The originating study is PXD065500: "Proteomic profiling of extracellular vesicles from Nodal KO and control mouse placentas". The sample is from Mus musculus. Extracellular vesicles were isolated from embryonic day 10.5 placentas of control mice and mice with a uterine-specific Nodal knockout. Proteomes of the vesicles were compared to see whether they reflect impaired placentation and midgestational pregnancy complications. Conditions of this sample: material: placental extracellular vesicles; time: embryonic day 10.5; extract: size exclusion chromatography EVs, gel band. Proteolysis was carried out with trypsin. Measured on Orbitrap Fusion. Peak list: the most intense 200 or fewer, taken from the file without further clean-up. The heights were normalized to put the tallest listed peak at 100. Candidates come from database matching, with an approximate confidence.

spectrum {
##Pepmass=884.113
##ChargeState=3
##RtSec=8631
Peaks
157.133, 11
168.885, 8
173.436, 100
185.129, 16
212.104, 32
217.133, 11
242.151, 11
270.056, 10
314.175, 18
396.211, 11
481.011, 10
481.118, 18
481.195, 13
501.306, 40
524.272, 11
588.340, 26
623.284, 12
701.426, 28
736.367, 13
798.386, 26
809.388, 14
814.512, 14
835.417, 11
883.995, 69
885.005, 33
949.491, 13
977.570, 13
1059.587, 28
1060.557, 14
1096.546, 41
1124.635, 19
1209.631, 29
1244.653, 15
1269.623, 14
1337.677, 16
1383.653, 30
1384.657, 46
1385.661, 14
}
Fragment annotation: 501.306 (y5), 588.340 (y6), 701.426 (y7), 814.512 (y8), 977.570 (y9), 1124.635 (y10), 185.129 (b2), 314.175 (b3), 242.151 (y5-H2O 2+), 157.133 (a2)
Suggested sequence: LAEVWM[Oxidation]DEFKNFFYIISPGVTK
Confidence: 90%
Modified residues: oxidation on M6
Chemical formula: C127H184N26O34S
Monoisotopic mass: 2649.3189 Da
Backbone bonds with an ion: 8 of 21
Protein match: Polypeptide N-acetylgalactosaminyltransferase 1 (Galnt1, O08912)
Protein's organism: Mus musculus